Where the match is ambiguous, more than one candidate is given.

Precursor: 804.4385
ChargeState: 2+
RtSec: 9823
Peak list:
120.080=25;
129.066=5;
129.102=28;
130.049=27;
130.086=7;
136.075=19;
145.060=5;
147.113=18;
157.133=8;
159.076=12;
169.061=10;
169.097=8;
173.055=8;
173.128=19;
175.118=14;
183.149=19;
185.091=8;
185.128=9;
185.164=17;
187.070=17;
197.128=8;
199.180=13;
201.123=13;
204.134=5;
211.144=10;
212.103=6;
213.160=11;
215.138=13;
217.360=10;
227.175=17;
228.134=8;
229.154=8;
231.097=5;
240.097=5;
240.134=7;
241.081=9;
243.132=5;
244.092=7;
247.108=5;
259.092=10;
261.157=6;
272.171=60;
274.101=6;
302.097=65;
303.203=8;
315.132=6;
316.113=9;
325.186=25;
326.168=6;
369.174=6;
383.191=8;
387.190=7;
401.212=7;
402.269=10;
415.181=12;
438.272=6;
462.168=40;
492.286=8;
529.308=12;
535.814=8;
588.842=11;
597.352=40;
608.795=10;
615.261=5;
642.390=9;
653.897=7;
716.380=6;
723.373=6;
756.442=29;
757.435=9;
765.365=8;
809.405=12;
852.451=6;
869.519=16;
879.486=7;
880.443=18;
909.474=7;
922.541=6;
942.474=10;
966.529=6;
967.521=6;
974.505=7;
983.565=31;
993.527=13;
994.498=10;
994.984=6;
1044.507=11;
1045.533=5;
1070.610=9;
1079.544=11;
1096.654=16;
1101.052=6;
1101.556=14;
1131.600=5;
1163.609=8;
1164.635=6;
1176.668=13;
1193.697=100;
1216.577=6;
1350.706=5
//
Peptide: (ac)-SGDLPLNINIKEPR - very high, 99%
Modified residues: acetylation on the N-terminus
Chemical formula: C70H118N20O23
Theoretical neutral mass: 1606.8679 Da
Precursor error: -3.4 ppm
Matched intensity: 49%
Cleavages seen: 13 of 13
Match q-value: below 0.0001
Source protein: Sidoreflexin (sfxn3, A1L257)
Location: 2-15
Taxon: Danio rerio
Assignments:
mz,ion
175.12,y1
272.17,y2
401.21,y3
529.31,y4
642.39,y5
756.44,y6
869.52,y7
983.57,y8
492.29,y8++
1096.65,y9
1193.70,y10
597.35,y10++
653.90,y11++
130.05,b1
187.07,b2
302.10,b3
415.18,b4
852.45,b8
966.53,y8-NH3
1176.67,y10-NH3
588.84,y10-NH3++
169.06,b2-H2O
159.08,a2
274.10,a3
145.06,int. GD-CO
173.06,int. GD
183.15,int. LP-CO
211.14,int. LP
228.13,int. LN
325.19,int. PLN
326.17,int. DLP
383.19,int. GDLP
438.27,int. LPLN

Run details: This sample is of Danio rerio origin. Recorded for this sample: material: whole brain homogenate. The digesting enzyme was trypsin. Spectra from Q Exactive.